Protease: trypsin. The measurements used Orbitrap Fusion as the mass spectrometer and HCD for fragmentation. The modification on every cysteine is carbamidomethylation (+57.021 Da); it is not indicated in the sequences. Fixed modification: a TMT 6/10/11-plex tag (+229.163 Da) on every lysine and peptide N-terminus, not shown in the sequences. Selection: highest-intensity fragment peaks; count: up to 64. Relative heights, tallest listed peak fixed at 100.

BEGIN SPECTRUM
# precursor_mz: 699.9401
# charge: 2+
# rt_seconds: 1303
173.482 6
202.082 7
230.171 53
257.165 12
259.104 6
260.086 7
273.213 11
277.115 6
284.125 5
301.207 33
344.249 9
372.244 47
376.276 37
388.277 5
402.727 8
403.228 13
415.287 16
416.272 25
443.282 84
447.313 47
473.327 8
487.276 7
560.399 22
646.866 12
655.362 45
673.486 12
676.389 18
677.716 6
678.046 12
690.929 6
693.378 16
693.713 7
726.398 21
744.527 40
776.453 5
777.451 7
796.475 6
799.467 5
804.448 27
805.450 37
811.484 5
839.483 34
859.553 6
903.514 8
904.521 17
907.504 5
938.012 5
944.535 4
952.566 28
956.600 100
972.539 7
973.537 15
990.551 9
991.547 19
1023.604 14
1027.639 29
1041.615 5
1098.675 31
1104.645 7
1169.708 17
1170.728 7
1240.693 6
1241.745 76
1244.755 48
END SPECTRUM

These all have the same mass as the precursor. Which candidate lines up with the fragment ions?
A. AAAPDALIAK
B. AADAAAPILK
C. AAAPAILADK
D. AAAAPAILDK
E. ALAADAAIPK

The answer is A. How many b and y ions does each candidate match? 16 for A, 7 for B, 9 for C, 8 for D and 5 for E.

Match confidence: secure, 99%
Ions assigned: 230.17 = whole tag; 273.21 = a1; 284.13 = internal APD; 301.21 = b1; 344.25 = a2; 372.24 = b2; 376.28 = y1; 415.29 = a3; 443.28 = b3; 447.31 = y2; 560.40 = y3; 655.36 = b5; 673.49 = y4; 690.93 = prec-H2O^2; 726.40 = b6; 811.48 = a7; 839.48 = b7; 859.55 = y6; 952.57 = b8; 956.60 = y7; 1023.60 = b9; 1027.64 = y8; 1098.68 = y9